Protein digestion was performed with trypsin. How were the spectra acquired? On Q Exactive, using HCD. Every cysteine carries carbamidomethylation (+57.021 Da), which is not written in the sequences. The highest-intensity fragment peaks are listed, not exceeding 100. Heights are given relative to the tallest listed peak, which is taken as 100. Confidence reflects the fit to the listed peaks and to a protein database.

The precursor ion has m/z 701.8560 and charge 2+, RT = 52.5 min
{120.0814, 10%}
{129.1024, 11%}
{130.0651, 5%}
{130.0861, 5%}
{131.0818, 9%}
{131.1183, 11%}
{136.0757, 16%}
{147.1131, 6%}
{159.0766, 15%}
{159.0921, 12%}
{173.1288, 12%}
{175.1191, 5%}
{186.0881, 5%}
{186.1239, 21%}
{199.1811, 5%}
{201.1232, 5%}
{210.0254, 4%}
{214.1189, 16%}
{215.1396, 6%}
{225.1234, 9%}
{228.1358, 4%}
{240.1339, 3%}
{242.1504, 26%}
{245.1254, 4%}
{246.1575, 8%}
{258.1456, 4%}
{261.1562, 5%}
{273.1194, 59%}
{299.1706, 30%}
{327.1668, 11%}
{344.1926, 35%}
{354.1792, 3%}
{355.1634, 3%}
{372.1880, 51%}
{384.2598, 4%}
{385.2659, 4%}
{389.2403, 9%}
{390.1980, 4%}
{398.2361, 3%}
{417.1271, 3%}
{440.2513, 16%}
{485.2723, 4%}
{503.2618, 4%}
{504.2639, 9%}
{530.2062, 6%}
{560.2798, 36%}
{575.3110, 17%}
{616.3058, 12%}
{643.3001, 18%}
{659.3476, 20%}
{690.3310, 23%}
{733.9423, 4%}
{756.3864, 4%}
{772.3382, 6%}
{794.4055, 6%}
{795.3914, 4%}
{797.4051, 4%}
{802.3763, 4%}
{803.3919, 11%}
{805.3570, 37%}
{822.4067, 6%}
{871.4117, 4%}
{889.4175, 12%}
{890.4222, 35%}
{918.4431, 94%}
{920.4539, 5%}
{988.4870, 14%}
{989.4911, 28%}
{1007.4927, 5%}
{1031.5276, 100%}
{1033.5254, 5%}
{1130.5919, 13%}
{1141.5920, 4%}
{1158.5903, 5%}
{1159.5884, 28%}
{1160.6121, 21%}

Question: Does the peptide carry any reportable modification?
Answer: None.

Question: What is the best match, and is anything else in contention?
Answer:
  SANVILDDADLEK | secure, 99%

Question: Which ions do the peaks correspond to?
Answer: 129.1024 y1-H2O | 130.0861 y1-NH3 | 131.0818 a2 | 147.1131 y1 | 159.0766 b2 | 186.0881 AN internal | 186.1239 NV-CO internal | 214.1189 NV internal | 245.1254 a3 | 258.1456 y2-H2O | 273.1194 b3 | 344.1926 a4 | 354.1792 b4-H2O | 355.1634 b4-NH3 | 372.1880 b4 | 389.2403 y3 | 417.1271 DDAD internal | 485.2723 b5 | 504.2639 y4 | 690.3310 y6 | 805.3570 y7 | 918.4431 y8 | 1031.5276 y9 | 1130.5919 y10

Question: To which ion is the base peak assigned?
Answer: The ion observed at m/z 1031.5276 is y9. It represents the last 9 residues (ILDDADLEK), charge 1+.